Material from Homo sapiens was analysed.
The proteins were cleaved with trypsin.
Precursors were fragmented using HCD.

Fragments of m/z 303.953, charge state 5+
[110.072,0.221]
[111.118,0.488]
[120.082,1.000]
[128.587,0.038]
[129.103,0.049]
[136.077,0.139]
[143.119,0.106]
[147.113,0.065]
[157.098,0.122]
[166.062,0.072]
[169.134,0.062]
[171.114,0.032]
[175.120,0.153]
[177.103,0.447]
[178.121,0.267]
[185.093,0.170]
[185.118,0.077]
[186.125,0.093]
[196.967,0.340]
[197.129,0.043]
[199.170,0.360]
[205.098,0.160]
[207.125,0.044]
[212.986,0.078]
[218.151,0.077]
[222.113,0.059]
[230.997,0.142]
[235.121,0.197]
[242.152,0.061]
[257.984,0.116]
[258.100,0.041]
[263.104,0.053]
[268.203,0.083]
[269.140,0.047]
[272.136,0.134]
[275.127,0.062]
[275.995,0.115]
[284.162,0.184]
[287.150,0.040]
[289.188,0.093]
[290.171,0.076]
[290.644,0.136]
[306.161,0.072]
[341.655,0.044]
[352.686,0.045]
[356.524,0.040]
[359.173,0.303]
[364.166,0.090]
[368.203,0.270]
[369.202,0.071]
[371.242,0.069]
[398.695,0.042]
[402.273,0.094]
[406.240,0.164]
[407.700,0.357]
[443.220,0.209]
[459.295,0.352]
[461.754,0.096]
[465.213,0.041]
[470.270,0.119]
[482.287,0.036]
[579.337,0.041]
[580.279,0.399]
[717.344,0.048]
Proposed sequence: SPVVGFDPHHHMR
P(correct): 0.99
Alternative assignments: none found
Mods: none; Molecular formula: C67H98N22O17S; Share of listed intensity explained: 39%; Bonds covered: 9 of 12; Protein: Transducin-like enhancer protein 4 (TLE4, Q04727); Protein positions: 419-431
What each peak is:
[110.072,0.221] (immonium H)
[111.118,0.488] (?)
[120.082,1.000] (immonium F)
[128.587,0.038] (?)
[129.103,0.049] (?)
[136.077,0.139] (?)
[143.119,0.106] (?)
[147.113,0.065] (?)
[157.098,0.122] (a2)
[166.062,0.072] (?)
[169.134,0.062] (?)
[171.114,0.032] (?)
[175.120,0.153] (y1)
[177.103,0.447] (?)
[178.121,0.267] (?)
[185.093,0.170] (b2)
[185.118,0.077] (?)
[186.125,0.093] (?)
[196.967,0.340] (?)
[197.129,0.043] (?)
[199.170,0.360] (?)
[205.098,0.160] (?)
[207.125,0.044] (?)
[212.986,0.078] (?)
[218.151,0.077] (?)
[222.113,0.059] (y3(2+))
[230.997,0.142] (?)
[235.121,0.197] (?)
[242.152,0.061] (?)
[257.984,0.116] (?)
[258.100,0.041] (?)
[263.104,0.053] (?)
[268.203,0.083] (?)
[269.140,0.047] (?)
[272.136,0.134] (y6(3+))
[275.127,0.062] (?)
[275.995,0.115] (?)
[284.162,0.184] (b3)
[287.150,0.040] (?)
[289.188,0.093] (?)
[290.171,0.076] (?)
[290.644,0.136] (y4(2+))
[306.161,0.072] (y2)
[341.655,0.044] (?)
[352.686,0.045] (?)
[356.524,0.040] (?)
[359.173,0.303] (y5(2+))
[364.166,0.090] (?)
[368.203,0.270] (?)
[369.202,0.071] (?)
[371.242,0.069] (?)
[398.695,0.042] (?)
[402.273,0.094] (?)
[406.240,0.164] (?)
[407.700,0.357] (y6(2+))
[443.220,0.209] (y3)
[459.295,0.352] (?)
[461.754,0.096] (?)
[465.213,0.041] (y7(2+))
[470.270,0.119] (?)
[482.287,0.036] (?)
[579.337,0.041] (?)
[580.279,0.399] (y4)
[717.344,0.048] (y5)